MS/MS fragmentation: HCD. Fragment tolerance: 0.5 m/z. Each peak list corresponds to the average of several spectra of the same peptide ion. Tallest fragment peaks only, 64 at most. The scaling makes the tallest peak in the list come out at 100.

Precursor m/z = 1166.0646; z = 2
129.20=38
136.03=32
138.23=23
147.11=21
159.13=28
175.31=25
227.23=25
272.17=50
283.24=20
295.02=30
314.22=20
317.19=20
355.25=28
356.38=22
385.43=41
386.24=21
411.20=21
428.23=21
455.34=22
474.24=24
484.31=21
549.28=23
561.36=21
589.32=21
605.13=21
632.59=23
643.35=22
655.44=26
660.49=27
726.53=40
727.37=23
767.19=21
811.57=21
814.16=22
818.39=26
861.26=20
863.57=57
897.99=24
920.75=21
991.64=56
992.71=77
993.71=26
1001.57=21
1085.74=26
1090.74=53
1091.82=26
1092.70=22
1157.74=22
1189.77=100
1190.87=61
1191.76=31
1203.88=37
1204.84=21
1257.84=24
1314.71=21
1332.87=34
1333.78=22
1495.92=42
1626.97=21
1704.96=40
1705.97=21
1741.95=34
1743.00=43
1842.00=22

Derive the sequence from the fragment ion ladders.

The precursor appears at m/z 1166.0646 with charge 2+; its neutral mass is 2330.115 Da.

The y-ion series, read from the C-terminus, with a start of 19.018 (water plus a proton):
y1 175.31: +156.29 = R
y2 272.17: +96.86 = P
y3 385.43: +113.26 = L/I
y4 484.31: +98.88 = V
y6 655.44: +171.13 = a gap, perhaps G + N
y7 726.53: +71.09 = A
y8 863.57: +137.04 = H
y9 991.64: +128.07 = K/Q
y10 1090.74: +99.10 = V
y11 1203.88: +113.14 = L/I
y12 1332.87: +128.99 = E
y13 1495.92: +163.05 = Y
y14 1626.97: +131.05 = M
y15 1741.95: +114.98 = D
MH+ - last y ion: 589.17 = a stretch of undetermined residues

So far the sequence reads [589.17]DMYELV(K/Q)HA[171.13]VLPR, with masses in place of the unread parts. Read L as L or I.

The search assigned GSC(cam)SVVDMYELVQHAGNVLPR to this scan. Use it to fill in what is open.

Gap 589.17 -> GSC(cam)SVV (589.253)
Gap 171.13 -> GN (171.064)
The peptide's calculated mass is 2330.115 Da.

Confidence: secure
Fragment ions:
136.03	Y immonium
175.31	y1
272.17	y2
385.43	y3
474.24	b5-NH3
484.31	y4
655.44	y6
726.53	y7
727.37	y7 isotope
814.16	y14(2+)
818.39	b8-H2O
863.57	y8
991.64	y9
1090.74	y10
1091.82	y10 isotope
1203.88	y11
1204.84	y11 isotope
1332.87	y12
1333.78	y12 isotope
1495.92	y13
1626.97	y14
1741.95	y15
1743.00	y15 isotope